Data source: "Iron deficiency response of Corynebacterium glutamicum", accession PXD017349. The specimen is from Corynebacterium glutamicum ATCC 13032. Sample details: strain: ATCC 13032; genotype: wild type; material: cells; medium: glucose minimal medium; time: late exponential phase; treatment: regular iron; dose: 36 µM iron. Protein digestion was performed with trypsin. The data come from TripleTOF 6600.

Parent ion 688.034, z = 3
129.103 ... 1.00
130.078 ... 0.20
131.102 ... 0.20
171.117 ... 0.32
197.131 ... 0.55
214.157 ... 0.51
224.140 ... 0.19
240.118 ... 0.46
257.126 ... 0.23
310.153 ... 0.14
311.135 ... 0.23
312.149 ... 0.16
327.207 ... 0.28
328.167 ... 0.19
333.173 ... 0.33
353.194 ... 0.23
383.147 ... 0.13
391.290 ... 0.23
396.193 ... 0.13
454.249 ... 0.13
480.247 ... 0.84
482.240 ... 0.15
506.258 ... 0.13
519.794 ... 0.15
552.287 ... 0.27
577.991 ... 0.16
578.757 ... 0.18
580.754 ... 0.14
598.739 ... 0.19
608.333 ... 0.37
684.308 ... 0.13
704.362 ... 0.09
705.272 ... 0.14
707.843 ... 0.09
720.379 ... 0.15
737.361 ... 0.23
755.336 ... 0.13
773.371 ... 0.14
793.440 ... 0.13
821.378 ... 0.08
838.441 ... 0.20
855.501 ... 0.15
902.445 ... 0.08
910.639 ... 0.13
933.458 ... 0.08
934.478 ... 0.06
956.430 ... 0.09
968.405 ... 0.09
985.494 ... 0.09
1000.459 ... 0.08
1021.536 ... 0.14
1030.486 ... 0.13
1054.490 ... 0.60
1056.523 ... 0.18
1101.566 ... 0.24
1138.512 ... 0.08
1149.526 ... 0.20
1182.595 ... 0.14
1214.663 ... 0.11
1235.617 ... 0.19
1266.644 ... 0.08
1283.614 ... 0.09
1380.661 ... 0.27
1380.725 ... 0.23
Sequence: QLQQALPTKSETEKFGEK
Confidence: 0.90
Other contenders: none
PTMs: none
Formula: C90H148N24O31
Calculated monoisotopic mass: 2061.0742 Da
Bond coverage: 7 of 17
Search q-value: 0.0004
Protein: DoxX family protein (Cgl1374, Q8NQQ2)
Protein positions: 153-170
Precursor neutral mass: 2061.080 Da
Order taken from the database: Q1-L6, P7-T8, S10-E11, T12-E13, G16-K18
Explained peaks:
  129.103 y1-H2O
  214.157 a2
  224.140 b2-H2O
  333.173 y3
  480.247 y4
  506.258 internal TEKF
  552.287 b5-NH3
  608.333 y5
  838.441 y7
  902.445 y16-NH3++
  1054.490 y9
  1182.595 y10
  1266.644 y11-NH3
  1380.725 y12